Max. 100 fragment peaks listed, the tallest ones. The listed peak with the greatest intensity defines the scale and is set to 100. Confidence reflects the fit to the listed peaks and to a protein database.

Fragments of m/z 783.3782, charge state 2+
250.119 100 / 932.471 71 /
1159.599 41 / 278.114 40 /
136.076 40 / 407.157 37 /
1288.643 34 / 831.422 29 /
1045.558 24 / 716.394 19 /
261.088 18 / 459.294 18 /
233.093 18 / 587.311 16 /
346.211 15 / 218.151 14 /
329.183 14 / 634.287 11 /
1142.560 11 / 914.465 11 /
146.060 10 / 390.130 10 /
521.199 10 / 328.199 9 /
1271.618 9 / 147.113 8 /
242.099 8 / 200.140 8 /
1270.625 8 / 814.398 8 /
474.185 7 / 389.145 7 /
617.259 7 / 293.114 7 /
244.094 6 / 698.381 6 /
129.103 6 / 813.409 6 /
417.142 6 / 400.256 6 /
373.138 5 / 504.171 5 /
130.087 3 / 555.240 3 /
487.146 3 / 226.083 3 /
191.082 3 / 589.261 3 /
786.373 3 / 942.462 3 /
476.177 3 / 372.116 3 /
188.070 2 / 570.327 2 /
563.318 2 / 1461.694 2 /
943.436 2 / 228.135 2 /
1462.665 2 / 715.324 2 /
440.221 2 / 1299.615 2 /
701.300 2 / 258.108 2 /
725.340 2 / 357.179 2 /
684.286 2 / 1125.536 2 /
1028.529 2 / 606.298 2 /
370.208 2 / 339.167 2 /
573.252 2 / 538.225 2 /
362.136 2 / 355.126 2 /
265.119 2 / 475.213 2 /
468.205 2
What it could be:
* NYENLTDEQLQAK (0.99)
PTMs: none | Formula: C66H104N18O26 | Monoisotopic mass: 1564.7369 Da | Precursor mass error: +3.1 ppm | Backbone bonds with an ion: 10 of 12 | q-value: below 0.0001 | Protein: Protein translocase subunit SecA (secA, Q57AV4) | Organism: Brucella abortus | Precursor neutral mass: 1564.742 Da | Order not shown by the fragments: N1-Y2, E8-Q9
Ion assignments: y1 at 147.113, y2 at 218.151, y3 at 346.211, y4 at 459.294, y6 at 716.394, y7 at 831.422, y8 at 932.471, y9 at 1045.558, y10 at 1159.599, y11 at 1288.643, b2 at 278.114, b3 at 407.157, b4 at 521.199, b5 at 634.287, y1-H2O at 129.103, y1-NH3 at 130.087, y2-H2O at 200.140, y3-H2O at 328.199, y3-NH3 at 329.183, y5-NH3 at 570.327, y6-H2O at 698.381, y7-H2O at 813.409, y7-NH3 at 814.398, y8-H2O at 914.465, y9-NH3 at 1028.529, y11-H2O at 1270.625, y11-NH3 at 1271.618, b2-NH3 at 261.088, b3-H2O at 389.145, b3-NH3 at 390.130, b4-NH3 at 504.171, b5-NH3 at 617.259, a2 at 250.119, int. EN-H2O at 226.083, int. NL at 228.135, int. EN at 244.094, int. EQ at 258.108, int. YE-CO at 265.119, int. YE at 293.114, int. ENL-H2O at 339.167, int. DEQ-H2O at 355.126, int. ENL at 357.179, int. QLQ at 370.208, int. DEQ at 373.138, int. TDEQ at 474.185, Y immonium at 136.076

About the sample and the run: Species: Brucella abortus. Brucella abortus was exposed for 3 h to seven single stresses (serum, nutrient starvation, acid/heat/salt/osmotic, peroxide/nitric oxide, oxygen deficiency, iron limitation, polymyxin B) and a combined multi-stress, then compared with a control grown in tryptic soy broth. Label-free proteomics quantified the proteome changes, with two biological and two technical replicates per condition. The sample: strain: 104-M; material: cells. Digested with trypsin. Instrument of acquisition: Q Exactive.